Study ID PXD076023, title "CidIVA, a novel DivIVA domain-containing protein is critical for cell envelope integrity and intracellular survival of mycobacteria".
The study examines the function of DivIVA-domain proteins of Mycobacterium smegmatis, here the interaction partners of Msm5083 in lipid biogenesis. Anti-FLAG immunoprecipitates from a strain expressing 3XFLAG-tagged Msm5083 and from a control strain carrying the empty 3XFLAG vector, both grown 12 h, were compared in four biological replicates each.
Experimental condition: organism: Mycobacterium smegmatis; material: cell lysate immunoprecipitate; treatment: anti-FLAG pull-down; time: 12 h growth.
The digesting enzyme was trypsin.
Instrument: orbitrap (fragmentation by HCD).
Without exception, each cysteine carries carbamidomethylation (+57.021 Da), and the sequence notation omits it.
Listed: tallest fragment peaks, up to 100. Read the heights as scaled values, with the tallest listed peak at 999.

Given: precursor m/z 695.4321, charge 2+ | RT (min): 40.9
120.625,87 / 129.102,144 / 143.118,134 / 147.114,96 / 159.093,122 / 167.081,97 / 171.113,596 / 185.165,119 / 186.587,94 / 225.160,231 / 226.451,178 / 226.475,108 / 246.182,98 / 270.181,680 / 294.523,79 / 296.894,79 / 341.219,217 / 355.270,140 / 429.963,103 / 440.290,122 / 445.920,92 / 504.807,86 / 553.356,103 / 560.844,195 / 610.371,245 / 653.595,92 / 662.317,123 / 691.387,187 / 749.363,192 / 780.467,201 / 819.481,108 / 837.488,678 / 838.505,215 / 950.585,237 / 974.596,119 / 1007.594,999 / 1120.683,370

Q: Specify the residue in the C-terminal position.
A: K, that is, lysine.

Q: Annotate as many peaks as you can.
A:
147.114: y1+
246.182: y2+
553.356: y5+
610.371: y6+
780.467: y8+
837.488: y9+
950.585: y10+
1007.594: y11+
1120.683: y12+
560.844: y12++
171.113: b2+
270.181: b3+
440.290: b5+
974.596: b11+
129.102: y1-H2O+
143.118: a2+
341.219: AVIG internal

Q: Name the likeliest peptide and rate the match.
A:
* VAVIGLGGLGHVAVK, probability 99%

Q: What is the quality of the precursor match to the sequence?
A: From the calculated m/z, 695.4325, an error of -0.5 ppm follows.

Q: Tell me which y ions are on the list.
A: y1, y2, y5, y6, y8, y9, y10, y11 and y12.

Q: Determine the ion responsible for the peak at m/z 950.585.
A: The peak at m/z 950.585 is y10+: the last 10 residues (LGGLGHVAVK), charge 1+.

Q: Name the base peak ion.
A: m/z 1007.594 represents y11+, namely the last 11 residues (GLGGLGHVAVK), charge 1+.